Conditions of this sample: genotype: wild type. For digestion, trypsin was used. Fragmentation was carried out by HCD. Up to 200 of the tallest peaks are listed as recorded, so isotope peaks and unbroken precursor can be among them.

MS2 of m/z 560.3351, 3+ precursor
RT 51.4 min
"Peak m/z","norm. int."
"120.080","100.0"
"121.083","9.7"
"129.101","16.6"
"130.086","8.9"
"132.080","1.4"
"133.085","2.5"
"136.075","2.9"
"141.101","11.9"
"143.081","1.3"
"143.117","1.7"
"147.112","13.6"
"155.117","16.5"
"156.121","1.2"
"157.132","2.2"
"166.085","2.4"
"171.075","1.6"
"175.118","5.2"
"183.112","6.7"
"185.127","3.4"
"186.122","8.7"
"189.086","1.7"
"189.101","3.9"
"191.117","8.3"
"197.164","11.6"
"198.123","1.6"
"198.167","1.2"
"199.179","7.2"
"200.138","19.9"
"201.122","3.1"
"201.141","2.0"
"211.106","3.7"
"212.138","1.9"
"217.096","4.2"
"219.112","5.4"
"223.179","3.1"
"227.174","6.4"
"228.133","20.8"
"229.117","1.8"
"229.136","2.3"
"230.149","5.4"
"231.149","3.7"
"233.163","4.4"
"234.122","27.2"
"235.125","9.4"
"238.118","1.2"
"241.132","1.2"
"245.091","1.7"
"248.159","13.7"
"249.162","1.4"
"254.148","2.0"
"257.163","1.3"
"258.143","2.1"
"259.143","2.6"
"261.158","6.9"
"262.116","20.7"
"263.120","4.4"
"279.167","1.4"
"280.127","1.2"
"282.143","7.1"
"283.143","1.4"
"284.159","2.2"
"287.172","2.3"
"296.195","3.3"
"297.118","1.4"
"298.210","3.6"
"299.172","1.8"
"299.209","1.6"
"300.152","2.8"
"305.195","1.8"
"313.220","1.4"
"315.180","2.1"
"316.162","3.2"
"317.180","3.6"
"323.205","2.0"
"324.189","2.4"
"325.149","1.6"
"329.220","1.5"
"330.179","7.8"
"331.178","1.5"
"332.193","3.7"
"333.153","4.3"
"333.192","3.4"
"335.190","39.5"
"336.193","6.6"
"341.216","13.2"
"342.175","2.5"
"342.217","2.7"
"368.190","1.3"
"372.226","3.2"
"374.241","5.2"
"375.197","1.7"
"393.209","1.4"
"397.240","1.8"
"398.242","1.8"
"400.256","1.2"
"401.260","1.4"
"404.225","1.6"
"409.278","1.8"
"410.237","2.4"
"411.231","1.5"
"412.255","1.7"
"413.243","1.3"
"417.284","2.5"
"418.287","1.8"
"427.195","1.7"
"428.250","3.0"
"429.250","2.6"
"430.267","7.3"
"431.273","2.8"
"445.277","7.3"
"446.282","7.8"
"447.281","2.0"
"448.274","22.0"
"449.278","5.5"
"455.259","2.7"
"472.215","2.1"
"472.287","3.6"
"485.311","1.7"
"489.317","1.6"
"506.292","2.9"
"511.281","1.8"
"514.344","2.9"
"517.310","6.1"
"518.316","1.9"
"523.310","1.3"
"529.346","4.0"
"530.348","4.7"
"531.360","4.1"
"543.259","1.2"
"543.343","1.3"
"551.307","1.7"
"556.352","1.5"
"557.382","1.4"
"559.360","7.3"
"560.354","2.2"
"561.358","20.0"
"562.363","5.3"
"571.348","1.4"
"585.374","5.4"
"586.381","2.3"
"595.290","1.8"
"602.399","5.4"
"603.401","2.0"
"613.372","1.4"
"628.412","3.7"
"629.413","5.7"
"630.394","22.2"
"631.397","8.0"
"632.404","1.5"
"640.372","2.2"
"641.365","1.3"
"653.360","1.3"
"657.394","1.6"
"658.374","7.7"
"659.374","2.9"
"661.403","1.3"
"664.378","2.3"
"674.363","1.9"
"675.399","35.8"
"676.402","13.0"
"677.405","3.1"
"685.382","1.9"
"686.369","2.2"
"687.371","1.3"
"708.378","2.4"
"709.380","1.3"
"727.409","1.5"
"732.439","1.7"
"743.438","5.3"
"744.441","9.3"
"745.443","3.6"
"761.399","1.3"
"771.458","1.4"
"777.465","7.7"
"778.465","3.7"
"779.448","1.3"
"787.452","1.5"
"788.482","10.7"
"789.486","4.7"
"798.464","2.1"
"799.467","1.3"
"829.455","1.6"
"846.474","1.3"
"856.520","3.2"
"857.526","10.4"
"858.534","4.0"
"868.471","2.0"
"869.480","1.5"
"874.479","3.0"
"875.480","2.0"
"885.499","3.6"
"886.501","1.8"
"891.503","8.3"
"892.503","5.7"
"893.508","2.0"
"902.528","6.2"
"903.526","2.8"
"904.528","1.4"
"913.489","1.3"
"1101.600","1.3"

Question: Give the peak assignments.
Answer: 147.112 [y1], 248.159 [y2], 335.190 [y3], 448.274 [y4], 675.399 [y6], 788.482 [y7], 902.528 [y8], 186.122 [b1], 333.192 [b2], 630.394 [b5], 777.465 [b6], 891.503 [b7], 129.101 [y1-H2O], 130.086 [y1-NH3], 230.149 [y2-H2O], 317.180 [y3-H2O], 430.267 [y4-H2O], 543.343 [y5-H2O], 657.394 [y6-H2O], 658.374 [y6-NH3], 771.458 [y7-NH3], 885.499 [y8-NH3], 315.180 [b2-H2O], 316.162 [b2-NH3], 613.372 [b5-NH3], 874.479 [b7-NH3], 1101.600 [b9-NH3], 551.307 [b9-NH3^2+], 305.195 [a2], 602.399 [a5], 157.132 [int. IA-CO], 171.075 [int. ST-H2O], 183.112 [int. LS-H2O], 185.127 [int. IA], 189.086 [int. ST], 191.117 [int. AF-CO], 199.179 [int. LI-CO], 200.138 [int. NI-CO], 201.122 [int. LS], 219.112 [int. AF], 227.174 [int. LI], 228.133 [int. NI], 233.163 [int. FL-CO], 234.122 [int. FN-CO], 261.158 [int. FL], 262.116 [int. FN], 298.210 [int. LIA], 332.193 [int. IAF], 333.153 [int. AFN], 341.216 [int. INL], 342.175 [int. NIN], 374.241 [int. FLI], 375.197 [int. FNI], 428.250 [int. NLLS], 445.277 [int. FLIA], 455.259 [int. NINL], 120.080 [F immonium], 121.083 [F immonium isotope], 201.141 [int. NI-CO isotope], 229.136 [int. NI isotope], 235.125 [int. FN-CO isotope], 249.162 [y2 isotope], 263.120 [int. FN isotope], 336.193 [y3 isotope], 342.217 [int. INL isotope], 431.273 [y4-H2O isotope], 449.278 [y4 isotope], 603.401 [a5 isotope], 631.397 [b5 isotope], 632.404 [b5 2nd isotope], 659.374 [y6-NH3 isotope], 676.402 [y6 isotope], 677.405 [y6 2nd isotope], 778.465 [b6 isotope], 789.486 [y7 isotope], 875.480 [b7-NH3 isotope], 886.501 [y8-NH3 isotope], 892.503 [b7 isotope], 893.508 [b7 2nd isotope], 903.526 [y8 isotope], 904.528 [y8 2nd isotope]

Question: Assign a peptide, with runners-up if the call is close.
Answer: [+57.0215]-KFLIAFNINLLSTK
Probability correct: 0.85

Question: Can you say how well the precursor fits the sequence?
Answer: The calculated m/z comes out at 560.3345, for an error of +1.0 ppm.

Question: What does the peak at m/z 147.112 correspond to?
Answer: The annotation at m/z 147.112 is y1, which stands for the last residue (K), charge 1+.